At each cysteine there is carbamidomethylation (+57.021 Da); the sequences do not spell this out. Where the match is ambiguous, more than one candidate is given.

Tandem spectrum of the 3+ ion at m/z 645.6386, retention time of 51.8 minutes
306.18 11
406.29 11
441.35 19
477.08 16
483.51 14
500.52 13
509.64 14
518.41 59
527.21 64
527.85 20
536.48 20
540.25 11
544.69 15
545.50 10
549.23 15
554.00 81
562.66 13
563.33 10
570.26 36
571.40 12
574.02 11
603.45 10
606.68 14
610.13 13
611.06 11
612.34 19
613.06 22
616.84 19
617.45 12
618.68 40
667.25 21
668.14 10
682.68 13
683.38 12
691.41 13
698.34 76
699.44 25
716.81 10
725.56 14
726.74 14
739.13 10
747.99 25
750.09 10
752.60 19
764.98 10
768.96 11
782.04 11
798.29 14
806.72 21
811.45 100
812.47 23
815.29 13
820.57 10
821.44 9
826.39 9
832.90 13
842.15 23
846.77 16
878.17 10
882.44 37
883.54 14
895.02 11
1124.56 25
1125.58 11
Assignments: y3 +M(ox)FK (441.35) | y4 +E (570.26) | y5 +Q (698.34) | y6 +I (811.45) | y7 +A (882.44) | y9²⁺ +NT (549.23) | y12²⁺ +IGN (691.41) | y13²⁺ +F (764.98) | b3 +M(ox)SA (306.18) | b6 +TFI (667.25) | b10²⁺ (527.21) | b11 +A (1124.56) | b13²⁺ +IQ (683.38) | b14²⁺ +E (747.99) | b10-H2O²⁺ (518.41) | b11-H2O²⁺ (554.00) | y4 M+1 (571.40) | b6 M+1 (668.14) | y5 M+1 (699.44) | y6 M+1 (812.47) | y7 M+1 (883.54) | b11 M+1 (1125.58)
Plausible peptides:
* M(ox)SATFIGNNTAIQEM(ox)FK [confident, 99%]
Mods: oxidation on M1 and oxidation on M15
Chemical formula: C83H131N21O28S2
Explained intensity: 54%
Bonds covered: 10 of 16
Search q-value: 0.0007
Neutral mass: 1933.894 Da

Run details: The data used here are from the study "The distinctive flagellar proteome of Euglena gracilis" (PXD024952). Taxon: Euglena gracilis. The sample was digested using trypsin. MS/MS on LTQ Orbitrap Velos, fragmentation by CID. Fragment masses are of low resolution, good to about 0.5 m/z.